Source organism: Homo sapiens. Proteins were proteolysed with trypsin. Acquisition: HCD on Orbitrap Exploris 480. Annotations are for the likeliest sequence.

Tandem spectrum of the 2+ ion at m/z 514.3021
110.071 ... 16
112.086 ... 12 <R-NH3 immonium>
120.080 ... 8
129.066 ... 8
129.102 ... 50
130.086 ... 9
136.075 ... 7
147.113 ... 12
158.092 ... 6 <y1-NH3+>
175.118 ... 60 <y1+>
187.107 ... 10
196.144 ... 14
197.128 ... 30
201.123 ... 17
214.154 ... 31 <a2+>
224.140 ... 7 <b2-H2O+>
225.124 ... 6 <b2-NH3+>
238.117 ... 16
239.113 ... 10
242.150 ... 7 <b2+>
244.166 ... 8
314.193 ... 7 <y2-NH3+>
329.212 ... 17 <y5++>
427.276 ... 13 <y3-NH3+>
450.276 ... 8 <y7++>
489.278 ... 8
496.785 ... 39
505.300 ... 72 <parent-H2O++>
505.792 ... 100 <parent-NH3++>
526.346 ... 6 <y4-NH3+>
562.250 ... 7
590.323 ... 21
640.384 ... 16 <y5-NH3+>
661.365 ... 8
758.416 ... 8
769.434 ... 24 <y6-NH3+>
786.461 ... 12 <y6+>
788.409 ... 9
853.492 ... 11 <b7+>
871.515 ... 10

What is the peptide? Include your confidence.
QIENVLRR
Confidence: very high

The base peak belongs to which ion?
The ion observed at m/z 505.792 is parent-NH3++. It represents the whole peptide after loss of ammonia.

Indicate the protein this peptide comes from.
Eukaryotic translation initiation factor 2 subunit 2 (EIF2S2, P20042), residues 266 to 273.

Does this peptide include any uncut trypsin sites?
1 found, after R7.

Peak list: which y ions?
y1, y5, y6 and y7.